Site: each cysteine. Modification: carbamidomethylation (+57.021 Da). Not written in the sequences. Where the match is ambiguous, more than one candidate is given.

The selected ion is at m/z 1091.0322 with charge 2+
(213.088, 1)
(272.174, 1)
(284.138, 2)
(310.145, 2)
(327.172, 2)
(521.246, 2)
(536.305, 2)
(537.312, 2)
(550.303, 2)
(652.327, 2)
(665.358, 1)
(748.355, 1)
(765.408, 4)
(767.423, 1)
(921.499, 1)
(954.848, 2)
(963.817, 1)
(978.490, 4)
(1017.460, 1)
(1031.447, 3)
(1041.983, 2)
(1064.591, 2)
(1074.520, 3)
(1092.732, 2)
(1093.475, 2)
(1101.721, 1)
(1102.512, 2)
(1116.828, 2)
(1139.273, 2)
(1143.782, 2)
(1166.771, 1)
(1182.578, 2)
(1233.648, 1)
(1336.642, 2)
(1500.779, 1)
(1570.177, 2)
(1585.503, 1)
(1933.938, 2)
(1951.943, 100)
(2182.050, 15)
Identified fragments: 521.25 y5, 1031.45 y9, 1102.51 y10, 1951.94 y17, 327.17 b3, 652.33 b6, 765.41 b7, 1933.94 y17-H2O, 213.09 b2-NH3, 310.15 b3-NH3, 536.31 internal PPDLI
Best candidate: TQPPDLIQWAAEYFGAMSR
Match probability: 90%
PTMs: none; Calculated mass: 2180.0361 Da; Mass error: +6.3 ppm; Share of listed intensity explained: 65%; Backbone bonds with an ion: 7 of 18; Neutral mass: 2180.050 Da; Order taken from the database: T1-Q2, P4-L6, Q8-W9, A11-F14, G15-R19

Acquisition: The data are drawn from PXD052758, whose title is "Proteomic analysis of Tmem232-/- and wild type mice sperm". organism=Mus musculus. The study asks how loss of the transmembrane protein TMEM232 causes immotile, malformed sperm and male infertility in mice. Sperm from caudal epididymides of three Tmem232 knockout and three wild-type adult mice were compared by TMT-labelled quantitative proteomics. The proteins had been digested by trypsin. The instrument in this experiment was timsTOF Pro. Fragments with a clear isotope pattern were recalculated as singly charged ions.